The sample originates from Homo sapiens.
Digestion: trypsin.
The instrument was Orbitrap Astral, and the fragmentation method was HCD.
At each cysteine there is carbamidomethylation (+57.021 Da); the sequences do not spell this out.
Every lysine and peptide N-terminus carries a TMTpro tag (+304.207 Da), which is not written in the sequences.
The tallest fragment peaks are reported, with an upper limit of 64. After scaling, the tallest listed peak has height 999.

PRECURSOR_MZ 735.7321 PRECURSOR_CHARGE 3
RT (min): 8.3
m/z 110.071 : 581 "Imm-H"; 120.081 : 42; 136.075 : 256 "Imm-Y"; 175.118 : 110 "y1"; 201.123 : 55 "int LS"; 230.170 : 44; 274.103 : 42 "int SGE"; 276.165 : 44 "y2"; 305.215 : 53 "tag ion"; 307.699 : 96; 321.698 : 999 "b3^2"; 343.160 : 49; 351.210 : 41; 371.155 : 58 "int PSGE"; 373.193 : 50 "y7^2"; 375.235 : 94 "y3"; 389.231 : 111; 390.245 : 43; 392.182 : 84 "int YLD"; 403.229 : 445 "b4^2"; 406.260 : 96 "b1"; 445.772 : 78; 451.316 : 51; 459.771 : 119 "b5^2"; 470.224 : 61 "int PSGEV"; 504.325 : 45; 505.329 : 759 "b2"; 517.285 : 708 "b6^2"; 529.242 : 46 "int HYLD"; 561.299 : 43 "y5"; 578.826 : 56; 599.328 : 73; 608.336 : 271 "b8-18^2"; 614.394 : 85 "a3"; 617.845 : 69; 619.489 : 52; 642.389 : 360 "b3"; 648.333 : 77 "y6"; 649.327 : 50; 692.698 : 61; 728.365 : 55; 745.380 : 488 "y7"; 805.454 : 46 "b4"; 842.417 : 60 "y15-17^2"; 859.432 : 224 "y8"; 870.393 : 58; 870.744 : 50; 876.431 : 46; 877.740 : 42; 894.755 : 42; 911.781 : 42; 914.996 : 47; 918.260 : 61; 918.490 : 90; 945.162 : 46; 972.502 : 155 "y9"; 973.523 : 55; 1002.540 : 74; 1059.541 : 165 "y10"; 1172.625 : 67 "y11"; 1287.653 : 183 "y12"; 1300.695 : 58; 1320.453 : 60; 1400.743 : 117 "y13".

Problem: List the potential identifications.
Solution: TVHYLDLSLNPSGEVTR
P(correct): 99%

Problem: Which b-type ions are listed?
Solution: b1, b2, b3, b4, b5 and b6.

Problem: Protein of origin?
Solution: CD166 antigen (ALCAM, Q13740), residues 328 to 344.

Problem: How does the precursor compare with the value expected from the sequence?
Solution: Theory gives m/z 735.7327; the error is then -0.8 ppm.

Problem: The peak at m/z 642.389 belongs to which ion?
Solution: m/z 642.389 = b3; the first 3 residues (TVH), charge 1+.